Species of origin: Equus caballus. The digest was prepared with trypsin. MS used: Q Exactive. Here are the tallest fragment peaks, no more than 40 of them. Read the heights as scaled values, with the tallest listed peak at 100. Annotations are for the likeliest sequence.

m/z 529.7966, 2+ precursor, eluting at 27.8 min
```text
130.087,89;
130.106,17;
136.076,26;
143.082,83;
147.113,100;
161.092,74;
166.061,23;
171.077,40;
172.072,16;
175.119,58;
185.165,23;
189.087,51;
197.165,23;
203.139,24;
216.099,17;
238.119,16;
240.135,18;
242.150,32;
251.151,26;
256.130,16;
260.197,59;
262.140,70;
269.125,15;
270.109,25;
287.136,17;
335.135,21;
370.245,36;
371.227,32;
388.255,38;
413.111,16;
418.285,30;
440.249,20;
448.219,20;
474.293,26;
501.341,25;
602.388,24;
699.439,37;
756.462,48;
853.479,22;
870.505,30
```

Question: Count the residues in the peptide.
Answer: 10 residues.

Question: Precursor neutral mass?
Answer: In daltons, 1057.579, from (m/z − 1.00728) × 2.

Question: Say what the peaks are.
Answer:
* 130.087 = y1-NH3
* 147.113 = y1
* 161.092 = a2
* 171.077 = b2-H2O
* 172.072 = internal-NG
* 189.087 = b2
* 216.099 = internal-TN
* 238.119 = internal-GPT-H2O
* 242.150 = internal-IQ
* 256.130 = internal-GPT
* 260.197 = y2
* 269.125 = internal-NGP
* 370.245 = y3-H2O
* 371.227 = y3-NH3
* 388.255 = y3
* 440.249 = internal-PTIQ
* 501.341 = y4
* 602.388 = y5
* 699.439 = y6
* 756.462 = y7
* 853.479 = y8-NH3
* 870.505 = y8

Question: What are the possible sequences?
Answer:
#1 STNGPTIQLK: high

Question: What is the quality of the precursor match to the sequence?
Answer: Calc. m/z 529.7957, error +1.8 ppm.

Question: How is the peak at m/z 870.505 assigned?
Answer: Ion y8 is the peak at m/z 870.505: the last 8 residues (NGPTIQLK), charge 1+.

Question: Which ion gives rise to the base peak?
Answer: Peak at m/z 147.113, assigned y1: the last residue (K), charge 1+.